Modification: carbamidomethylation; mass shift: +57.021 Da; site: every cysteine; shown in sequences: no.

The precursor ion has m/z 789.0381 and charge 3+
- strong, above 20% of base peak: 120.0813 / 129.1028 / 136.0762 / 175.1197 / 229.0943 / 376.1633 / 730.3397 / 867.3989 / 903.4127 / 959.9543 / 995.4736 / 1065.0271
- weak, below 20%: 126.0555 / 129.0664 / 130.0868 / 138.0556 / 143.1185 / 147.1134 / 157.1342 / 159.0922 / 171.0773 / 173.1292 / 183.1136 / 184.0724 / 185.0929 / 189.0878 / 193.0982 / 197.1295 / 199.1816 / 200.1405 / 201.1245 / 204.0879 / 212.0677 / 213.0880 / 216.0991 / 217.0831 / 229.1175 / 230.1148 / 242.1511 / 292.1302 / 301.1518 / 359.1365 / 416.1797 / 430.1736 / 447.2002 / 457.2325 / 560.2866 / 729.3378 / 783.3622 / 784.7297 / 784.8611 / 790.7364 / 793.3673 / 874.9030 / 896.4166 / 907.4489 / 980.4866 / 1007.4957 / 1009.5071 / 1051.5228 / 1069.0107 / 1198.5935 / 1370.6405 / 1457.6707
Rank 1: NNFALGYQSGDFALHTNVDN[-17.0265]GK
How sure: 0.70
Peak identities:
- immonium F, 120.0813
- y1-H2O, 129.1028
- y1-NH3, 130.0868
- immonium Y, 136.0762
- y1, 147.1134
- b2-NH3, 212.0677
- internal QS, 216.0991
- b2, 229.0943
- internal ALG, 242.1511
- internal YQ, 292.1302
- y3, 301.1518
- b3-NH3, 359.1365
- b3, 376.1633
- y4, 416.1797
- b4-NH3, 430.1736
- b4, 447.2002
- b5, 560.2866
- y14²⁺, 729.3378
- y7, 730.3397
- p-NH3³⁺, 783.3622
- y15-NH3²⁺, 784.8611
- y15²⁺, 793.3673
- y8, 867.3989
- y16²⁺, 874.9030
- y17²⁺, 903.4127
- y18²⁺, 959.9543
- y9, 980.4866
- y10, 1051.5228
- y20²⁺, 1069.0107
- y11, 1198.5935
- y13, 1370.6405
- y14, 1457.6707

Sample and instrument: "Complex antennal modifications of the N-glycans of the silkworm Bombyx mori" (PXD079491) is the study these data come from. Taxon: Bombyx mori. The study characterises the N-glycome and N-glycoproteome of the silkworm Bombyx mori larvae and pupae, including virus-susceptible and virus-resistant strains, and finds glucuronylated and phosphorylcholine-modified glycans. The deposited run is a HILIC-enriched tryptic glycopeptide sample used to identify which proteins carry these glycans. Conditions of this sample: extract: HILIC glycopeptide enrichment, trypsin in-solution digest. Cleavage enzyme: trypsin. Instrument used: Q Exactive HF. Fragmentation used: HCD.